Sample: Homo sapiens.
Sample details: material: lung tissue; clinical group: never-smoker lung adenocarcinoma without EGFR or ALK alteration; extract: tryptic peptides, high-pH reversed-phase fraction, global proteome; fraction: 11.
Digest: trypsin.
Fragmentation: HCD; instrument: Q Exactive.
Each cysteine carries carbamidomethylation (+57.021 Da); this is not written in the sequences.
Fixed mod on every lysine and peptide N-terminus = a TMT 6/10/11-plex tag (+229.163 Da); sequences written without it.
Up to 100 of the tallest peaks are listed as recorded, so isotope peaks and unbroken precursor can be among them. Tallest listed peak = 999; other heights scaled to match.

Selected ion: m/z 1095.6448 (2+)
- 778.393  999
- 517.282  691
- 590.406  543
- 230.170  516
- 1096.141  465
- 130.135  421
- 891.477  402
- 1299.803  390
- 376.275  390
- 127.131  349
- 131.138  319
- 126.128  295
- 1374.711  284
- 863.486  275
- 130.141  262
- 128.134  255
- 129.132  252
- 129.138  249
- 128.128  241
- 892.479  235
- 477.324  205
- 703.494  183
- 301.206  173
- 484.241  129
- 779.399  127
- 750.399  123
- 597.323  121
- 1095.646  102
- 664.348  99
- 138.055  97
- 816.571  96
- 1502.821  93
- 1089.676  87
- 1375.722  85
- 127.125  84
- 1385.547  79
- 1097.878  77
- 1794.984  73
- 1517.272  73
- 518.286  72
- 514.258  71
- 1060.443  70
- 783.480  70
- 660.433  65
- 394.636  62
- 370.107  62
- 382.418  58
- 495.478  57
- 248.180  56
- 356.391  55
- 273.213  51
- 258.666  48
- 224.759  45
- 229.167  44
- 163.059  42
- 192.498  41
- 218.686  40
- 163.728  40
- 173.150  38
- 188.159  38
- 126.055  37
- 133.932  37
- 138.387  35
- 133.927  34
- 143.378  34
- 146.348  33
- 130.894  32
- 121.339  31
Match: ATDFNLPLSADIILTK (99%)
Mods: only the fixed ones | Molecular formula: C95[13C]8H170N20[15N]2O29 | Theoretical neutral mass: 2189.2713 Da | Intensity explained: 80% | Bond coverage: 11 of 15 | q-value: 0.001 | Source protein: Lysosomal-trafficking regulator (LYST, Q99698) | Location: 93-108 | Precursor neutral mass: 2189.275 Da
What each peak is:
| m/z | ion |
|---|---|
| 778.393 | b5 |
| 517.282 | b3 |
| 590.406 | y3 |
| 230.170 | cleaved tag |
| 130.135 | reporter |
| 891.477 | b6 |
| 1299.803 | y10 |
| 376.275 | y1 |
| 127.131 | reporter |
| 131.138 | reporter |
| 126.128 | reporter |
| 1374.711 | b11 |
| 863.486 | a6 |
| 130.141 | reporter |
| 128.134 | reporter |
| 129.132 | reporter |
| 129.138 | reporter |
| 128.128 | reporter |
| 892.479 | b6 13C |
| 477.324 | y2 |
| 703.494 | y4 |
| 301.206 | b1 |
| 484.241 | internal-PLSAD |
| 779.399 | b5 13C |
| 750.399 | a5 |
| 597.323 | internal-PLSADI |
| 1095.646 | parent++ |
| 664.348 | b4 |
| 816.571 | y5 |
| 1089.676 | y8 |
| 1375.722 | b11 13C |
| 127.125 | reporter |
| 518.286 | b3 13C |
| 273.213 | a1 |